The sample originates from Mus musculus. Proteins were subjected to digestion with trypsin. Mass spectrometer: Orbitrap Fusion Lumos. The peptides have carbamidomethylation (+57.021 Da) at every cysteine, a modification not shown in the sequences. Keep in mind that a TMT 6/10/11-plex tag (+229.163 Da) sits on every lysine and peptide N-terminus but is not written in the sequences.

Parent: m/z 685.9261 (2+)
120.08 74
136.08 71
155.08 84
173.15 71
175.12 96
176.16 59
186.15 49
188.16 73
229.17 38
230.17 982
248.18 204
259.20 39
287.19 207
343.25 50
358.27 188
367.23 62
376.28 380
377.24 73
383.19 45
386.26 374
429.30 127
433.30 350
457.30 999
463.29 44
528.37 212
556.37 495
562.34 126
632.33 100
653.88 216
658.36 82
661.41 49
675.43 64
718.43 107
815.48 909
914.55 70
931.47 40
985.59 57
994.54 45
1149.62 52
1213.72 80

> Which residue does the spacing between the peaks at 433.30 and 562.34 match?
The gap equals 129.04 and corresponds to glutamate (E), which has a residue mass of 129.04.

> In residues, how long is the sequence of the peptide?
Length: 10 residues.

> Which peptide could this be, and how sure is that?
1) GVAVPGVEGK [99%]

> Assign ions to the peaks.
155.08	internal PG
230.17	cleaved tag
259.20	a1+
287.19	b1+
358.27	a2+
376.28	y1+
383.19	internal PGVE
386.26	b2+
429.30	a3+
433.30	y2+
457.30	b3+
528.37	a4+
556.37	b4+
562.34	y3+
661.41	y4+
718.43	y5+
815.48	y6+
914.55	y7+
985.59	y8+

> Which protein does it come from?
Long-chain fatty acid transport protein 1 (Slc27a1, Q60714), residues 541 to 550.

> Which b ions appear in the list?
b1, b2, b3 and b4.

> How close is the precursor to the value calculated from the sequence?
The m/z calculates to 685.9240, so the error is +3.0 ppm.